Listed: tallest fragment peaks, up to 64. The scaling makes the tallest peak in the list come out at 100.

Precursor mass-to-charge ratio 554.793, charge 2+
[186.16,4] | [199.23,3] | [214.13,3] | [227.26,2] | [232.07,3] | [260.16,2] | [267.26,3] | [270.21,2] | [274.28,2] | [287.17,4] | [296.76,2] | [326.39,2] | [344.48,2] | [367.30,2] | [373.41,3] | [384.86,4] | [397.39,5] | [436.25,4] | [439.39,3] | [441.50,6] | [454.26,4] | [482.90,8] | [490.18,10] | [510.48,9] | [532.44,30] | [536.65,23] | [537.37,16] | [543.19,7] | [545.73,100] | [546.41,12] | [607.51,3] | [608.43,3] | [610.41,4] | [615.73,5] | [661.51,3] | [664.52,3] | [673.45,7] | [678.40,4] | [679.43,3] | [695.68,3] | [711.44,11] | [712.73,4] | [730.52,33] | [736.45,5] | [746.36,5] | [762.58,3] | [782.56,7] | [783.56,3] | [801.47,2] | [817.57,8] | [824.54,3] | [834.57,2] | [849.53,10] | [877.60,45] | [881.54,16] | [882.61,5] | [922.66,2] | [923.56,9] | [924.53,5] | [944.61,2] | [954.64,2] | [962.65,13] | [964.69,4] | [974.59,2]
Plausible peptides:
1) [+57.0215]-SSFGYHIIK (likely)
Observed mass: 1107.571 Da
Peaks accounted for: 545.73 precursor-H2O 2+ | 877.60 y_7 | 730.52 y_6 | 962.65 b_8 | 849.53 b_7 | 510.48 y_4 | 482.90 y_8 2+ | 673.45 y_5 | 736.45 b_6 | 436.25 b_4 | 964.69 y_8 | 439.39 y_7 2+ | 373.41 y_3 | 214.13 b_2-H2O | 944.61 b_8-H2O

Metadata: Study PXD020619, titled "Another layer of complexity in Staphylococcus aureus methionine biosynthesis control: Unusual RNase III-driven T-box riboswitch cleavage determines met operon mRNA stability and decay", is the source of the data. The origin of the sample is Staphylococcus aureus subsp. aureus str. Newman. Sample conditions: strain: Newman; material: cells; medium: chemically defined medium without methionine; treatment: methionine addition after methionine deprivation; dose: 10 mM methionine. Proteins were subjected to digestion with trypsin. The fragment scans are low resolution (about ±0.5 m/z).